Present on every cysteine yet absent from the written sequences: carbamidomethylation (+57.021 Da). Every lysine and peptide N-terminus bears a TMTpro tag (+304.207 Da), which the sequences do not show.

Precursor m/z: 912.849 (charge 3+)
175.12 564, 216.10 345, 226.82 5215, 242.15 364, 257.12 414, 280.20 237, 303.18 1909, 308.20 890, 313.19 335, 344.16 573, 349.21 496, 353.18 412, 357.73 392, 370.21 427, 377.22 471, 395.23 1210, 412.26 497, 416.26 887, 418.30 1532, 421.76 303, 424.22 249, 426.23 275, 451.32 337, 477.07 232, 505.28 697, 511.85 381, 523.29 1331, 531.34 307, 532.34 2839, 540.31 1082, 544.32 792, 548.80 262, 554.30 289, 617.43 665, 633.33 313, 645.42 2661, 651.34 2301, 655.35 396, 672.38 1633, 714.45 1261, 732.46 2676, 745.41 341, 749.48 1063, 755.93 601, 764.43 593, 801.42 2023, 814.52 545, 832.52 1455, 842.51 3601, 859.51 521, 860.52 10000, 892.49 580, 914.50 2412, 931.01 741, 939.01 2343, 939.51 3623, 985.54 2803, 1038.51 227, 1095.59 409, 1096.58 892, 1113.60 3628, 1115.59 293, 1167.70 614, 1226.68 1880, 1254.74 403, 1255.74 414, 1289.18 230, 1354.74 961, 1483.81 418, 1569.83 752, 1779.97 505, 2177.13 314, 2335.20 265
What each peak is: 175.12: y_1+ +R; 303.18: y_3+ +GA; 416.26: y_4+ +I; 544.32: y_5+ +Q; 672.38: y_6+ +Q; 801.42: y_7+ +E; 914.50: y_8+ +L; 985.54: y_9+ +A; 1113.60: y_10+ +Q; 1226.68: y_11+ +I; 1354.74: y_12+ +Q; 1569.83: y_14+ +SQ; 1779.97: y_16+ +PL; 939.01: y_17++ +P; 418.30: b_1+ +L; 532.34: b_2+ +N; 645.42: b_3+ +I; 732.46: b_4+ +S; 860.52: b_5+ +Q; 1167.70: b_8+ +PPL; 1254.74: b_9+ +S; 655.35: y_6-NH3+; 1095.59: y_10-H2O+; 1096.58: y_10-NH3+; 714.45: b_4-H2O+; 842.51: b_5-H2O+; 617.43: a_3+; 832.52: a_5+; 216.10: internal-SQ; 242.15: internal-QI; 257.12: internal-QQ; 308.20: internal-PPL; 313.19: internal-IQA; 344.16: internal-SQQ; 370.21: internal-QQI; 395.23: internal-PPLS; 426.23: internal-ISQP; 523.29: internal-PPLSQ; 554.30: internal-PLSQQ; 651.34: internal-PPLSQQ; 939.51: y_17++ M+1; 1255.74: b_9+ M+1
Top candidate: LNISQPPLSQQIQALEQQIGAR (prob. 0.99)
Calculated mass: 2735.5255 Da | Backbone bonds with an ion: 19 of 21 | Measured neutral mass: 2735.525 Da | Order taken from the database: P7-L8, G20-A21

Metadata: Cleaved with trypsin. Instrument | Orbitrap Fusion Lumos.